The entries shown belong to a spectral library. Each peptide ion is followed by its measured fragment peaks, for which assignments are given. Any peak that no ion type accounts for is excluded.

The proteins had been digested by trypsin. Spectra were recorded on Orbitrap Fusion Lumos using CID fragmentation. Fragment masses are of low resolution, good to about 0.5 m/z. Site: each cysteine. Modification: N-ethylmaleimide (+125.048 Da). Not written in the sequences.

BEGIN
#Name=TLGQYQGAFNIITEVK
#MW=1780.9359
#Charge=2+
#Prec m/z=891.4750
| mz | Abund | Annotation |
| :--- | :--- | :--- |
| 400.18 | 112 | b4+ |
| 476.21 | 225 | y4+ |
| 477.32 | 62 | y4+ iso1 |
| 545.09 | 86 | b5-H2O+ |
| 563.06 | 76 | b5+ |
| 589.13 | 186 | y5+ |
| 673.14 | 164 | b6-H2O+ |
| 691.26 | 207 | b6+ |
| 702.27 | 111 | y6+ |
| 784.29 | 471 | y14++ |
| 816.32 | 327 | y7+ |
| 882.20 | 178 | prec-H2O++ |
| 948.35 | 80 | b9-H2O+ |
| 963.39 | 330 | y8+ |
| 1034.47 | 157 | y9+ |
| 1073.49 | 67 | y10-H2O+ |
| 1080.39 | 89 | b10+ |
| 1091.42 | 999 | y10+ |
| 1175.52 | 94 | b11-H2O+ |
| 1193.58 | 108 | b11+ |
| 1202.61 | 171 | y11-NH3+ |
| 1219.64 | 513 | y11+ |
| 1289.58 | 111 | b12-NH3+ |
| 1306.65 | 164 | b12+ |
| 1382.77 | 457 | y12+ |
| 1407.68 | 68 | b13+ |
| 1617.92 | 63 | b15-H2O+ |
| 1635.83 | 116 | b15+ |
END
Conf.: high

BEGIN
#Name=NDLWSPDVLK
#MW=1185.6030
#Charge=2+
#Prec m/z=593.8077
| mz | Abund | Annotation |
| :--- | :--- | :--- |
| 229.99 | 130 | b2+ |
| 260.12 | 30 | y2+ |
| 326.09 | 41 | b3-NH3+ |
| 343.16 | 602 | b3+ |
| 479.07 | 97 | y8++ |
| 501.07 | 54 | a4+ |
| 511.98 | 50 | b4-NH3+ |
| 529.06 | 485 | b4+ |
| 571.21 | 187 | y5+ |
| 572.17 | 20 | y5+ iso1 |
| 584.68 | 256 | prec-H2O++ |
| 616.08 | 69 | b5+ |
| 658.12 | 846 | y6+ |
| 659.00 | 61 | y6+ iso1 |
| 713.19 | 44 | b6+ |
| 844.26 | 999 | y7+ |
| 845.39 | 45 | y7+ iso1 |
| 957.42 | 205 | y8+ |
END
Conf.: high

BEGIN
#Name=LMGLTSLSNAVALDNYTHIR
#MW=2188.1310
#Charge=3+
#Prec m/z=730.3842
| mz | Abund | Annotation |
| :--- | :--- | :--- |
| 217.17 | 25 | a2+ |
| 245.11 | 26 | b2+ |
| 302.10 | 51 | b3+ |
| 387.20 | 59 | a4+ |
| 415.19 | 34 | b4+ |
| 516.15 | 20 | b5+ |
| 643.01 | 96 | y18-H2O+++ |
| 793.79 | 105 | y14++ |
| 837.35 | 244 | y15++ |
| 887.82 | 627 | y16++ |
| 972.91 | 999 | y18++ |
| 1038.57 | 54 | y19++ |
END
Conf.: high

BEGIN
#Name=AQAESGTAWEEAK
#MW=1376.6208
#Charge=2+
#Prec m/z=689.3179
| mz | Abund | Annotation |
| :--- | :--- | :--- |
| 271.10 | 179 | b3+ |
| 400.18 | 232 | b4+ |
| 469.12 | 101 | b5-H2O+ |
| 476.08 | 229 | y4+ |
| 487.12 | 263 | b5+ |
| 589.94 | 228 | y11++ |
| 645.12 | 582 | b7+ |
| 662.17 | 379 | y5+ |
| 679.98 | 359 | prec-H2O++ |
| 733.14 | 289 | y6+ |
| 834.20 | 124 | y7+ |
| 884.23 | 74 | b9-H2O+ |
| 891.18 | 404 | y8+ |
| 902.16 | 147 | b9+ |
| 978.39 | 739 | y9+ |
| 1031.33 | 155 | b10+ |
| 1107.33 | 453 | y10+ |
| 1160.31 | 230 | b11+ |
| 1178.53 | 999 | y11+ |
END
Conf.: high

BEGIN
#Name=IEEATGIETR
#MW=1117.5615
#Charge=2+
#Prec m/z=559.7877
| mz | Abund | Annotation |
| :--- | :--- | :--- |
| 175.13 | 24 | y1+ |
| 243.14 | 294 | b2+ |
| 276.00 | 64 | y2+ |
| 372.17 | 110 | b3+ |
| 405.16 | 254 | y3+ |
| 443.11 | 167 | b4+ |
| 444.20 | 32 | b4+ iso1 |
| 500.11 | 88 | y4-H2O+ |
| 503.14 | 105 | y9++ |
| 518.19 | 94 | y4+ |
| 518.99 | 28 | y4+ iso1 |
| 526.17 | 123 | b5-H2O+ |
| 527.00 | 34 | b5-H2O+ iso1 |
| 543.99 | 109 | b5+ |
| 550.71 | 999 | prec-H2O++ |
| 575.17 | 418 | y5+ |
| 583.06 | 34 | b6-H2O+ |
| 601.06 | 109 | b6+ |
| 676.09 | 312 | y6+ |
| 714.17 | 124 | b7+ |
| 715.24 | 37 | b7+ iso1 |
| 747.19 | 272 | y7+ |
| 858.30 | 37 | y8-H2O+ |
| 876.33 | 802 | y8+ |
| 944.27 | 36 | b9+ |
| 1005.50 | 36 | y9+ |
END
Conf.: high